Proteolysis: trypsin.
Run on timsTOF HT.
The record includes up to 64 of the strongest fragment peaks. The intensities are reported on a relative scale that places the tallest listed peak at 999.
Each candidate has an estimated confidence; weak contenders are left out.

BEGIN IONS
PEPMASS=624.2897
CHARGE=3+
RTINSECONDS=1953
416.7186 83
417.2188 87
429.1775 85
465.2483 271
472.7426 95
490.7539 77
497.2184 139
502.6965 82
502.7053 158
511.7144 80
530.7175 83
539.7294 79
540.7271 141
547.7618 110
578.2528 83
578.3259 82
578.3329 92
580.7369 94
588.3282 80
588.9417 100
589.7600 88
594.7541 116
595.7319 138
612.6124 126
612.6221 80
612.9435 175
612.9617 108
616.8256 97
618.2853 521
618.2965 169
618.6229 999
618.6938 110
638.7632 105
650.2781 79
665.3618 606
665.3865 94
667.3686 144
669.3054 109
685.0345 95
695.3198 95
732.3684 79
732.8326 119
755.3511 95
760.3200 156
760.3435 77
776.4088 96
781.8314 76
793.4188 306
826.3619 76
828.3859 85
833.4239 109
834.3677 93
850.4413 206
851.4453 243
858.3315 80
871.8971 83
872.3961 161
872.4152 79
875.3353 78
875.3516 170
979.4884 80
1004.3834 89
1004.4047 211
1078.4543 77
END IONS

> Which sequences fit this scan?
QSFREEDEGQSLNFGK
Est. probability: 99%

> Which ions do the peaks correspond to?
y8-H2O 2+ 416.72; y8-NH3 2+ 417.22; y4 465.25; b8-NH3 2+ 502.71; b9-H2O 2+ 530.72; b9 2+ 539.73; y10 2+ 547.76; y5 578.33; b10-H2O 2+ 594.75; p-H2O 3+ 618.29; p-NH3 3+ 618.62; b11-NH3 2+ 638.76; y6 665.36; b6-NH3 760.32; y7-NH3 776.41; y7 793.42; y14 2+ 828.39; y8-NH3 833.42; b14 2+ 834.37; y8 850.44; y15 2+ 871.90; y15 2+ isotope 872.40; b7-NH3 875.35; y9 979.49; b8-NH3 1004.40; b9 1078.45